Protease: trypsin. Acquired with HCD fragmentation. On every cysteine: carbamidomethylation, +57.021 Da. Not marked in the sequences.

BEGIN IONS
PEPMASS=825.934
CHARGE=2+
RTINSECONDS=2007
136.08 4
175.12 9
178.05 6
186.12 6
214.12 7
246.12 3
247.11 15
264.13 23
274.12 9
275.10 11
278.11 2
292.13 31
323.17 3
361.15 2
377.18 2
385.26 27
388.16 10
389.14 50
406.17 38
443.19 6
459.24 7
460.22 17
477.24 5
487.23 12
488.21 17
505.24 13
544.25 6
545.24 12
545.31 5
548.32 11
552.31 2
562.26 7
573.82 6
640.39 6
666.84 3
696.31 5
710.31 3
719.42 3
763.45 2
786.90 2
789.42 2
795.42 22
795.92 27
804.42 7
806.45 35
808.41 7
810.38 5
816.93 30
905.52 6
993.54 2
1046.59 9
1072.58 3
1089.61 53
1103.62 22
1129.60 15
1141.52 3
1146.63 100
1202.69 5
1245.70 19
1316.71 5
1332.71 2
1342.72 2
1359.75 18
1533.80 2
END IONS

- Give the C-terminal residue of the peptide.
  R, that is, arginine.

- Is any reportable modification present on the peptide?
  Yes. Modification entry: carbamylation on K10.

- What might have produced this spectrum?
  QYNVGPSVSK(carb)YPLR (confidence 90%)

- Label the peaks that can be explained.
  y10 = 1146.63, y9 = 1089.61, b3-NH3 = 389.14, b3 = 406.17, y6 = 806.45, b2 = 292.13, precursor-H2O++ = 816.93, y3 = 385.26, a2 = 264.13, y11 = 1245.70, y12 = 1359.75, b4-NH3 = 488.21, y10-NH3 = 1129.60, b4 = 505.24, b5-NH3 = 545.24, b4-H2O = 487.23, b2-NH3 = 275.10, y4 = 548.32, b3-H2O = 388.16, b2-H2O = 274.12, y1 = 175.12, b5 = 562.26, internal-NV = 214.12, internal-NV-CO = 186.12, b5-H2O = 544.25, y10++ = 573.82, y7 = 905.52, a4 = 477.24, y9++ = 545.31, immonium Y = 136.08, y5 = 719.42, y9-NH3 = 1072.58, internal-YN = 278.11, internal-YNV = 377.18, y6-NH3 = 789.42, y12-NH3 = 1342.72

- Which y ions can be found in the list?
  y1, y3, y4, y5, y6, y7, y9, y10, y11 and y12.

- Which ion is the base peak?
  The ion y10 accounts for m/z 1146.63: the last 10 residues (GPSVSKYPLR), charge 1+.